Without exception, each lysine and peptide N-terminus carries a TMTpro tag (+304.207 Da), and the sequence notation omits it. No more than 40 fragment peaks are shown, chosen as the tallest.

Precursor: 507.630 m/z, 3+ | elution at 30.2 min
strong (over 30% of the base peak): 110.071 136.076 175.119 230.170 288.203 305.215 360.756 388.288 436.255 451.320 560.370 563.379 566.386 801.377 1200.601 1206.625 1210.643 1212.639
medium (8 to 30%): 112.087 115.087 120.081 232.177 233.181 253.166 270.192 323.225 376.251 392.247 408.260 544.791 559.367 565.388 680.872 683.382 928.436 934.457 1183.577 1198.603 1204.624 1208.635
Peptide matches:
* MYSDLRK: 85%
Calculated mass: 1519.8678 Da
Backbone bonds with an ion: 3 of 6
Order not shown by the fragments: Y2-D4, L5-R6
Ion assignments:
m/z 451.320: y1
m/z 360.756: y3++
m/z 436.255: b1
m/z 801.377: b4
m/z 408.260: a1
m/z 112.087: imm R-NH3
m/z 136.076: imm Y
m/z 305.215: intact tag

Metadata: This sample is of Homo sapiens origin. Sample details: strain: LNCaP; material: nuclear lysate. The protease here was trypsin. Fragmentation: HCD; instrument: Orbitrap Exploris 480.